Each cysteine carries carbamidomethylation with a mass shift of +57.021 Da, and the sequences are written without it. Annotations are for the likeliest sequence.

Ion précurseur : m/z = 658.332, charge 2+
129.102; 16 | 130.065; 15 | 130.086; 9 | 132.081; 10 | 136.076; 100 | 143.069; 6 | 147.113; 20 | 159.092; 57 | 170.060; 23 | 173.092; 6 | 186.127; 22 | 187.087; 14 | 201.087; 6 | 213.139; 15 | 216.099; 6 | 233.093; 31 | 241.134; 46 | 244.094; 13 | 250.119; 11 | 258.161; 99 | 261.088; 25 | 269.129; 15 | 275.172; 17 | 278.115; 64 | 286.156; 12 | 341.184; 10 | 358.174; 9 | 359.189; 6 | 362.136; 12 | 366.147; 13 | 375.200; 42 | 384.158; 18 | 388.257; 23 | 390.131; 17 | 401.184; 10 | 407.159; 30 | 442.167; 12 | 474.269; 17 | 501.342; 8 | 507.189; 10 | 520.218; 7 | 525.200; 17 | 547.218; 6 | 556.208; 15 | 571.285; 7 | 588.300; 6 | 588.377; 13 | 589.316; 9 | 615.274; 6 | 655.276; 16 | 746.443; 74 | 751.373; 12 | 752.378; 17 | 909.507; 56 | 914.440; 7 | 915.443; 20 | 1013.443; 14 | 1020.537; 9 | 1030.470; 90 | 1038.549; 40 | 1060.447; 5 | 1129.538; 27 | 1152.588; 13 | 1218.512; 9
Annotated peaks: 147.113 = y1 +K, 275.172 = y2 +Q, 388.257 = y3 +L, 501.342 = y4 +L, 588.377 = y5 +S, 746.443 = y7 +SA, 909.507 = y8 +Y, 1038.549 = y9 +E, 1152.588 = y10 +N, 278.115 = b2 +YN, 407.159 = b3 +E, 129.102 = y1-H2O, 130.086 = y1-NH3, 1020.537 = y9-H2O, 261.088 = b2-NH3, 390.131 = b3-NH3, 250.119 = a2, 136.076 = imm Y
Leading candidate: YNEYSASLLQK (high)
PTMs: none | Calculated monoisotopic mass: 1314.6456 Da | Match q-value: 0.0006 | Protein match: HEAT repeat-containing protein 1 (Heatr1, G3X9B1) | Order not fixed by the main ion series: S5-A6

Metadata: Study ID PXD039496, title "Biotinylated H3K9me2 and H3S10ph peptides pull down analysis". This sample is of Mus musculus origin. Conditions of this sample: strain: EGFP-SSC cell line; material: spermatogonial stem cell lysate; treatment: H3S10ph peptide bait; time: 48 h differentiation co-culture; extract: biotin-streptavidin peptide pull-down, on-bead digest. Peptides were generated by digestion with trypsin. MS used: Orbitrap Fusion Lumos. The software merged each recognised isotope cluster into one peak at charge 1.